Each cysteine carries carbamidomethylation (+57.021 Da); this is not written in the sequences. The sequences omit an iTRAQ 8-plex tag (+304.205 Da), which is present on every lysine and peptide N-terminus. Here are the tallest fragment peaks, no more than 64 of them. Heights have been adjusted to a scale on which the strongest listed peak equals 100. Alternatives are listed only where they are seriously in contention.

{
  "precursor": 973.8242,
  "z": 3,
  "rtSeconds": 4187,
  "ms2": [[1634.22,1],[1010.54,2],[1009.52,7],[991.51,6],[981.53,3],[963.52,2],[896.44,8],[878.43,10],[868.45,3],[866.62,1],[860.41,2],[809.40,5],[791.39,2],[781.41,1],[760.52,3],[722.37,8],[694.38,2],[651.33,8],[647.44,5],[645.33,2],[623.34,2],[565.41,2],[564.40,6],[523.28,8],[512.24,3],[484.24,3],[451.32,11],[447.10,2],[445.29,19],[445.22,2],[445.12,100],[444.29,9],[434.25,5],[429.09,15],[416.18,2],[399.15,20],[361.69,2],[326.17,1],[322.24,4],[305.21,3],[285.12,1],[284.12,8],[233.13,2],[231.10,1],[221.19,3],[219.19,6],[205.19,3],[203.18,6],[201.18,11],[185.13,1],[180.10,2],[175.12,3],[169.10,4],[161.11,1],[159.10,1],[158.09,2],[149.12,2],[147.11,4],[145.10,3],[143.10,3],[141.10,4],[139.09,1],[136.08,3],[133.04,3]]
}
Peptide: W[+31.9898]QASSLPADDLCTENAIM[+15.9949]LK, 35%; or other, 65%
Observed mass: 2918.451 Da
Annotated peaks:
ion	m/z
imm. C(cam)	133.04
PAD internal	284.12
PAD internal+i	285.12
whole tag	305.21
PADD internal	399.15
TENA internal	416.18
y1	451.32
PADDL internal	512.24
b1	523.28
y2	564.40
a2	623.34
y3-CH4SO	647.44
b2	651.33
a3	694.38
b3	722.37
y4-CH4SO	760.52
a4	781.41
b4-H2O	791.39
b4	809.40
a5	868.45
b5-H2O	878.43
b5	896.44
a6	981.53
b6-H2O	991.51
b6	1009.52
b6+i	1010.54

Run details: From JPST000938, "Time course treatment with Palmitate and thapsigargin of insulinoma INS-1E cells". Organism of origin: Rattus rattus. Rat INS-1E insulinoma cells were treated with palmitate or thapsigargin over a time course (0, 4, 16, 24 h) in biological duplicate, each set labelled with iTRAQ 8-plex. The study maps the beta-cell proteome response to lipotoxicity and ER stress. The sample: material: INS-1E insulinoma cells; strain: INS-1E. Digestion was done with trypsin. Setup: LTQ Orbitrap Velos, HCD.